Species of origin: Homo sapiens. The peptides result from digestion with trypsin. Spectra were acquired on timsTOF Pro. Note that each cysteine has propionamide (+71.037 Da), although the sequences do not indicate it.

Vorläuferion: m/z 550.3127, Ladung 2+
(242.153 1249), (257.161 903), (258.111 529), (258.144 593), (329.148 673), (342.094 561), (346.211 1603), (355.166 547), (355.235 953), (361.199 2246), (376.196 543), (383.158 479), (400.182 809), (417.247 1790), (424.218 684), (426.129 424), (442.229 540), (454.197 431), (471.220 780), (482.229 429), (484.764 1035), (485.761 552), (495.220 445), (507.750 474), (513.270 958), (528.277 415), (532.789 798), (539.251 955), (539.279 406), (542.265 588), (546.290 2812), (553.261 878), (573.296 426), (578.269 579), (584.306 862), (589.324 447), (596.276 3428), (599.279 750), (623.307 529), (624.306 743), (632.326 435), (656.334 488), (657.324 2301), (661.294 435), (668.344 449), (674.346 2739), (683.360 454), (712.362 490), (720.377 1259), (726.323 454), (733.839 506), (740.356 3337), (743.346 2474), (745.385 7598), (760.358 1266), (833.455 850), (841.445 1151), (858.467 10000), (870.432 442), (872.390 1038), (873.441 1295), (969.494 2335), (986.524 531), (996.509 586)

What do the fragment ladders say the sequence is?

Precursor at m/z 550.3127 and 2+, hence neutral mass 1098.611 Da.

y ions: C-terminus first, starting mass water plus a proton (19.018):
y(n) 346.211: +327.193 = an unread stretch
y(n) 417.247: +71.036 = A
y(n) 546.290: +129.043 = E
y(n) 674.346: +128.056 = Q
y(n) 745.385: +71.039 = A
y(n) 858.467: +113.082 = L/I
y(n) 986.524: +128.057 = Q
Remaining mass between the last y ion and MH+: 113.09 = L/I

b series, N-terminal end first, starting from the mass of a proton (1.007):
b2 242.153: +241.146 = perhaps L/I + Q (order unknown)
b3 355.235: +113.082 = L/I
b(n) 683.360: +328.125 = an unread stretch

So far the sequence reads LQLAQEA<gap 327.193>, with masses in place of the unread parts. L = Leu or Ile.

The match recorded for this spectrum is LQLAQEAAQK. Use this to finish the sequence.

AQK accounts for the 327.193 gap (calc. 327.191).
The peptide's calculated mass is 1098.603 Da.

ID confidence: 99%
Peak labels: y_3 at 346.21 | y_4 at 417.25 | y_5 at 546.29 | y_6 at 674.35 | y_7 at 745.39 | y_8 at 858.47 | y_9 at 986.52 | b_2 at 242.15 | b_3 at 355.24 | b_6 at 683.36 | y_2-H2O at 257.16 | y_2-NH3 at 258.14 | y_5-H2O at 528.28 | y_6-H2O at 656.33 | y_6-NH3 at 657.32 | y_8-NH3 at 841.45 | y_9-NH3 at 969.49 | y_9-H2O++ at 484.76 | QE internal at 258.11 | AQE internal at 329.15 | AQEA internal at 400.18 | LAQE internal at 442.23